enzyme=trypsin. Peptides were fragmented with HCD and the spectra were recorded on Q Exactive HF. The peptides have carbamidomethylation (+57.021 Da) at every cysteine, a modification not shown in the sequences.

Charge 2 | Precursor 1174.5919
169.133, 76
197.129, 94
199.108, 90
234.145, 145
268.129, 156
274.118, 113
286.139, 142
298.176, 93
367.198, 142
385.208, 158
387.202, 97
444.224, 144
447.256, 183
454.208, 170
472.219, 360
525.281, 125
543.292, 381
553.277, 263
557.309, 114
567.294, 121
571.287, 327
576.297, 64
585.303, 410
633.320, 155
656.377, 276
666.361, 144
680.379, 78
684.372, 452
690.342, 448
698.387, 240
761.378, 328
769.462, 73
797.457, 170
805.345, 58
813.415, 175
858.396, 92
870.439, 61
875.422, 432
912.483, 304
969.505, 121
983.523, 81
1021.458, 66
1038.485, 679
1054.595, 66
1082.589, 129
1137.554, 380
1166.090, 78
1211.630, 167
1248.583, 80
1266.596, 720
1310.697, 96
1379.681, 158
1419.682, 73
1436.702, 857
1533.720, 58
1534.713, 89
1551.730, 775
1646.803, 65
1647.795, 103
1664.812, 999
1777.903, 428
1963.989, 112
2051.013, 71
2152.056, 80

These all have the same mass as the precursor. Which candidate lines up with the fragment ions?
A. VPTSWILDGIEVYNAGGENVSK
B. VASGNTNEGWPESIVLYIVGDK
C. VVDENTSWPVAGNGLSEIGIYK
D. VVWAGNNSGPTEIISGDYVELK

A

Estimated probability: 99%
Assigned peaks:
169.133: a2
197.129: b2
199.108: int PT
234.145: y2
268.129: int PTS-H2O
274.118: int SW
286.139: int PTS
298.176: b3
367.198: b4-H2O
385.208: b4
387.202: int SWI
447.256: y4
472.219: int PTSW
543.292: a5
553.277: b5-H2O
571.287: b5
576.297: y5
585.303: int PTSWI
633.320: y6
656.377: a6
666.361: b6-H2O
684.372: b6
690.342: y7
698.387: int PTSWIL
761.378: y8
769.462: a7
797.457: b7
858.396: y9-NH3
875.422: y9
912.483: b8
969.505: b9
1021.458: y10-NH3
1038.485: y10
1054.595: a10
1082.589: b10
1137.554: y11
1166.090: precursor-NH3^2
1211.630: b11
1248.583: y12-H2O
1266.596: y12
1310.697: b12
1379.681: y13
1419.682: y14-NH3
1436.702: y14
1533.720: y15-H2O
1534.713: y15-NH3
1551.730: y15
1646.803: y16-H2O
1647.795: y16-NH3
1664.812: y16
1777.903: y17
1963.989: y18
2051.013: y19
2152.056: y20